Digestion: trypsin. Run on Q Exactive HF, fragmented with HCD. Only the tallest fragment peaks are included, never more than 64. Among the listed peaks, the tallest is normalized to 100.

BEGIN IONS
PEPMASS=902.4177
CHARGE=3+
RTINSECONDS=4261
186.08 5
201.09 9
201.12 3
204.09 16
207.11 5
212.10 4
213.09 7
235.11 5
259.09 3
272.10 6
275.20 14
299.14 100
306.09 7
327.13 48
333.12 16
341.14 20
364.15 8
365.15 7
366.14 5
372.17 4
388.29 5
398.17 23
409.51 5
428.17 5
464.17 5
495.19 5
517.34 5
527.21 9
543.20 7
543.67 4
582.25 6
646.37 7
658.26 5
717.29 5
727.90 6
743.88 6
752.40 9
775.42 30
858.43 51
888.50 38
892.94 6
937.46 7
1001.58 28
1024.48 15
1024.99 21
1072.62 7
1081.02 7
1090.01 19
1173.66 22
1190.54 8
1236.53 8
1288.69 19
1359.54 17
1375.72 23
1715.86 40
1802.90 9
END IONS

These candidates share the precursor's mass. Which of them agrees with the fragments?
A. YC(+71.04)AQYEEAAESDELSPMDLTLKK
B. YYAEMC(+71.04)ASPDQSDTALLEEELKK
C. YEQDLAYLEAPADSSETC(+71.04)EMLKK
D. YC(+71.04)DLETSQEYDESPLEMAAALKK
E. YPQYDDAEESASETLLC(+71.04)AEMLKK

B = YYAEMC(+71.04)ASPDQSDTALLEEELKK.

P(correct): 99%
Peak assignments:
299.14 a2
858.43 y15^2
327.13 b2
1715.86 y15
888.50 y7
775.42 y6
1001.58 y8
398.17 b3
1375.72 y12
1173.66 y10
341.14 internal PDQ
1288.69 y11
1090.01 y19^2
333.12 internal C(+71.04)AS
1024.48 y18^2
275.20 y2
201.09 internal AE
1802.90 y16
527.21 b4
752.40 y13^2
364.15 internal YAE
646.37 y5
937.46 y17^2
543.20 internal PDQSD
213.09 internal PD
1081.02 y19-H2O^2
306.09 internal MC(+71.04)
1072.62 y9
892.94 y16-H2O^2
743.88 y13-NH3^2
388.29 y3
235.11 internal YA
658.26 b5
517.34 y4
428.17 internal SPDQ
495.19 internal YAEM
207.11 internal YA-CO
372.17 internal LEE
259.09 internal EE